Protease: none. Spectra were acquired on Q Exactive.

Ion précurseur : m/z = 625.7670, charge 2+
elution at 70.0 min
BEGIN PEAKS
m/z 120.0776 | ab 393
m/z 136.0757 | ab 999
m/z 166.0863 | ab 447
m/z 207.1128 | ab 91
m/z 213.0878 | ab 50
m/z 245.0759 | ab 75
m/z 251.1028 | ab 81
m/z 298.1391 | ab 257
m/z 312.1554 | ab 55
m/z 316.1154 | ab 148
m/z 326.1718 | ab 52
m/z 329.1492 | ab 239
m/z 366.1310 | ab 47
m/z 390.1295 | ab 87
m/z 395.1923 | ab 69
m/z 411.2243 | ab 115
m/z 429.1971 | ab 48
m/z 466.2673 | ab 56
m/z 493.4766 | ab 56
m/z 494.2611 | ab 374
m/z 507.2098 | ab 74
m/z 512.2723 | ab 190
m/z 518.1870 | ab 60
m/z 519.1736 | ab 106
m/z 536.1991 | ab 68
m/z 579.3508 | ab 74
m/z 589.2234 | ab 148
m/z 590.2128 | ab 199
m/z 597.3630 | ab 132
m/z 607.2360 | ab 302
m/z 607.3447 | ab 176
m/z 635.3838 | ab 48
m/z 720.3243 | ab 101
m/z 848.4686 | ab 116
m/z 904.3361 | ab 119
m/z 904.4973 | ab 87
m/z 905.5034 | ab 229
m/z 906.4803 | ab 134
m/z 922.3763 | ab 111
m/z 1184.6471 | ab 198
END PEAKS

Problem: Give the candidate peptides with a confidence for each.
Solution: QYDEAISDYF
Est. probability: 99%

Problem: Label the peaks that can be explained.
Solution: 136.0757 = imm. Y, 166.0863 = y1, 607.2360 = b5, 329.1492 = y2, 590.2128 = b5-NH3, 316.1154 = internal DEA, 589.2234 = b5-H2O, 922.3763 = b8, 519.1736 = b4-NH3, 720.3243 = b6, 390.1295 = b3-NH3, 245.0759 = internal DE, 536.1991 = b4, 518.1870 = b4-H2O, 429.1971 = internal DEAI, 366.1310 = internal SDY

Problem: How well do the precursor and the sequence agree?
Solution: The error is +4.4 ppm, given a calculated m/z of 625.7642.

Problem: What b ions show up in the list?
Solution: b4, b5, b6 and b8.